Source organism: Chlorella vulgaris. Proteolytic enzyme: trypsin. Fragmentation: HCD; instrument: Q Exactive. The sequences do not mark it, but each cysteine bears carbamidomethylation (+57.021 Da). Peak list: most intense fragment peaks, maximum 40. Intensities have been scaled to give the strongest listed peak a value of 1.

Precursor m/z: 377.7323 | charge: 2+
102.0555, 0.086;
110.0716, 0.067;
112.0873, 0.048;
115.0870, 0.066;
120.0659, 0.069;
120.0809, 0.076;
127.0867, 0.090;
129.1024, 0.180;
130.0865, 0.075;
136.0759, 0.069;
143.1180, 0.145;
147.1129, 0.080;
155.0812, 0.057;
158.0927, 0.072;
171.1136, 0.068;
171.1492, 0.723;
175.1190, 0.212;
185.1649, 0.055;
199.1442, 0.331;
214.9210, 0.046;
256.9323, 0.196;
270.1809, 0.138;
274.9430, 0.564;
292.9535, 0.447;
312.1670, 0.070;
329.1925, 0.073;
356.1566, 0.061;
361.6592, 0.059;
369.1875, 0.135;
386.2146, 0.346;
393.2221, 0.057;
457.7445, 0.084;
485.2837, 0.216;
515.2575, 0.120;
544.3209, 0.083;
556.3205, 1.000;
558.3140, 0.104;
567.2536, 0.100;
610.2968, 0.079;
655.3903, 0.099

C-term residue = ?
Arginine, R.

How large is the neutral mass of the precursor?
That works out to 753.450 Da: (m/z − 1.00728) × 2.

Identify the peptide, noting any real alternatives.
VVAVGPGR, confident

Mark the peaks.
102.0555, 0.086 [none];
110.0716, 0.067 [none];
112.0873, 0.048 [immonium R-NH3];
115.0870, 0.066 [none];
120.0659, 0.069 [none];
120.0809, 0.076 [none];
127.0867, 0.090 [internal GP-CO];
129.1024, 0.180 [none];
130.0865, 0.075 [none];
136.0759, 0.069 [none];
143.1180, 0.145 [internal VA-CO];
147.1129, 0.080 [none];
155.0812, 0.057 [internal GP];
158.0927, 0.072 [y1-NH3];
171.1136, 0.068 [internal VA];
171.1492, 0.723 [a2];
175.1190, 0.212 [y1];
185.1649, 0.055 [none];
199.1442, 0.331 [b2];
214.9210, 0.046 [none];
256.9323, 0.196 [none];
270.1809, 0.138 [b3];
274.9430, 0.564 [none];
292.9535, 0.447 [none];
312.1670, 0.070 [y3-NH3];
329.1925, 0.073 [y3];
356.1566, 0.061 [none];
361.6592, 0.059 [none];
369.1875, 0.135 [y4-NH3];
386.2146, 0.346 [y4];
393.2221, 0.057 [none];
457.7445, 0.084 [none];
485.2837, 0.216 [y5];
515.2575, 0.120 [none];
544.3209, 0.083 [none];
556.3205, 1.000 [y6];
558.3140, 0.104 [none];
567.2536, 0.100 [none];
610.2968, 0.079 [none];
655.3903, 0.099 [y7]

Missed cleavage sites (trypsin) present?
Zero missed sites.

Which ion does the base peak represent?
m/z 556.3205 corresponds to y6, i.e. the last 6 residues (AVGPGR), charge 1+.